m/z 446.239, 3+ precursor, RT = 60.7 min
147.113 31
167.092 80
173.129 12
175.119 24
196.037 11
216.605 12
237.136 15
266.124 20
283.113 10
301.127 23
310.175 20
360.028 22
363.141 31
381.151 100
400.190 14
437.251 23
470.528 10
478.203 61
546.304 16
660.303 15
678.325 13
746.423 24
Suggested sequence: H[Carbamidomethyl]ADPLSLVHYK (0.40); or [Carbamidomethyl]-HADPLSLVHYK (0.35)
The site of the modification is ambiguous.
Neutral mass: 1335.695 Da
Peak identities (first sequence):
147.113 31 y1
167.092 80 a1
173.129 12 ?
175.119 24 ?
196.037 11 ?
216.605 12 ?
237.136 15 internal VH
266.124 20 b2
283.113 10 ?
301.127 23 internal HY
310.175 20 y2
360.028 22 ?
363.141 31 b3-H2O
381.151 100 b3
400.190 14 ?
437.251 23 internal SLVH
470.528 10 ?
478.203 61 b4
546.304 16 y4
660.303 15 b6-H2O
678.325 13 b6
746.423 24 y6

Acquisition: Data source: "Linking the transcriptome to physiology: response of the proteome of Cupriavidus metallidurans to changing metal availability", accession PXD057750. Species sampled: Cupriavidus metallidurans CH34. Sample details: medium: Tris-buffered mineral salt medium with sodium gluconate. Digest: trypsin. Spectra were recorded on Orbitrap Exploris 480 using HCD fragmentation.